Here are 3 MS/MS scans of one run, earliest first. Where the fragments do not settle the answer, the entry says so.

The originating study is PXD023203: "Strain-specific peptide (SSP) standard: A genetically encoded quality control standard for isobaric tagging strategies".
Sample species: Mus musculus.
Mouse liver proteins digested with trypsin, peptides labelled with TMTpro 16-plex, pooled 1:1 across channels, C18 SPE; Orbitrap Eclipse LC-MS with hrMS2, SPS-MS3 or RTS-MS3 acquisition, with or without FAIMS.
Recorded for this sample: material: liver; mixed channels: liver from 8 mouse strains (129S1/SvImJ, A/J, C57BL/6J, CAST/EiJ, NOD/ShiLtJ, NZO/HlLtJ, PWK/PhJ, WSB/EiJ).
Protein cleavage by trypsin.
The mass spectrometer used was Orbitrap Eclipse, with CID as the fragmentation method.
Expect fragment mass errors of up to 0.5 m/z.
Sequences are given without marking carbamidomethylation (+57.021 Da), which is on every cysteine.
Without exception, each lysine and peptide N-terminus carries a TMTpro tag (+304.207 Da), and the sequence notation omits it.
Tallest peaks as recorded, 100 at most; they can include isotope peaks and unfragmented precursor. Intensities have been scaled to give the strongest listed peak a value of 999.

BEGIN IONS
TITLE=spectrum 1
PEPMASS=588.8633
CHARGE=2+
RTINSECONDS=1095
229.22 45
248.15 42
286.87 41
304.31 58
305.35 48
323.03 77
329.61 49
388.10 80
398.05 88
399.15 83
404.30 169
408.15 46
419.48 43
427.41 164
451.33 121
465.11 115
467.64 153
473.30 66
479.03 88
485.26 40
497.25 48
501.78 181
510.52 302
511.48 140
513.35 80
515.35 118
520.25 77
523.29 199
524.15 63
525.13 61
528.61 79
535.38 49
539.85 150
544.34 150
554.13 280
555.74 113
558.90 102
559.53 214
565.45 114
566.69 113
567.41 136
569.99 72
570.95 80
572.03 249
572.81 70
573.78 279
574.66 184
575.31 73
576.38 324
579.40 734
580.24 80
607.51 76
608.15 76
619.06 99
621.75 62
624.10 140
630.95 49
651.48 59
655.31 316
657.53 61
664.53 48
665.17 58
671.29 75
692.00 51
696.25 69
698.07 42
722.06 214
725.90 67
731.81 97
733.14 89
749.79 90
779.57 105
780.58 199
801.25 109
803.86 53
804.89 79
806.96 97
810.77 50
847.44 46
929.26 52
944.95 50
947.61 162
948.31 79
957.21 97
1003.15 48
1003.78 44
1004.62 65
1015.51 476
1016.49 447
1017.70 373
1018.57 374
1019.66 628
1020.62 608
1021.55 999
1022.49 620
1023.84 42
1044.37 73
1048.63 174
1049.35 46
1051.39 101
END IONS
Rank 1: no confident match

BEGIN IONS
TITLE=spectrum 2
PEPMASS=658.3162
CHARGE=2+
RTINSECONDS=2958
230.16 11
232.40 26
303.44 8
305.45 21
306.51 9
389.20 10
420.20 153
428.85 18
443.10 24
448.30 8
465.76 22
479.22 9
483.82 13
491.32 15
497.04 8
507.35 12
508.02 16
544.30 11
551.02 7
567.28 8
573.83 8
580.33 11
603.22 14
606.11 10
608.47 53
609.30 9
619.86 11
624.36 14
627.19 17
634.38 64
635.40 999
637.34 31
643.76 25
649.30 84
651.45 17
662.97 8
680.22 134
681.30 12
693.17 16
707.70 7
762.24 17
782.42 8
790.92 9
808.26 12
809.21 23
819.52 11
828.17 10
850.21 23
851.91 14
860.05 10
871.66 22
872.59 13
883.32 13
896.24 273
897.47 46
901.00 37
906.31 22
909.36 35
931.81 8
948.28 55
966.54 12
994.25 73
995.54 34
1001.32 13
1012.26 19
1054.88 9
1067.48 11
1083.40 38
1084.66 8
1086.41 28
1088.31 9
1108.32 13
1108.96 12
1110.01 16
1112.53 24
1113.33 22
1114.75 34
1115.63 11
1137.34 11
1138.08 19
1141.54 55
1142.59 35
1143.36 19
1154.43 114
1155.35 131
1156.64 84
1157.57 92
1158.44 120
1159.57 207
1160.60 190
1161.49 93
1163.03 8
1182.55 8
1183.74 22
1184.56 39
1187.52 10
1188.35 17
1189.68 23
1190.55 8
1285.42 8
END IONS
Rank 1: none found

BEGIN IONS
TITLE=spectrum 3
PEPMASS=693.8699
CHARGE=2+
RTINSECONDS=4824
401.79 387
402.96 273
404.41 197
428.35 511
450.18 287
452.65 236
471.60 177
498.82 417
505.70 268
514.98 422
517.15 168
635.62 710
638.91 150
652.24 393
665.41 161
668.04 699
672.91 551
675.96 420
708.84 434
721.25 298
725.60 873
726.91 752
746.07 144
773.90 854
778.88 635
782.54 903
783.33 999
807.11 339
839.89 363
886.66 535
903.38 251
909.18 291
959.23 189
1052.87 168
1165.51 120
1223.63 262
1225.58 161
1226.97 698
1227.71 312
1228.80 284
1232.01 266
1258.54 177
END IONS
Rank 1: unassigned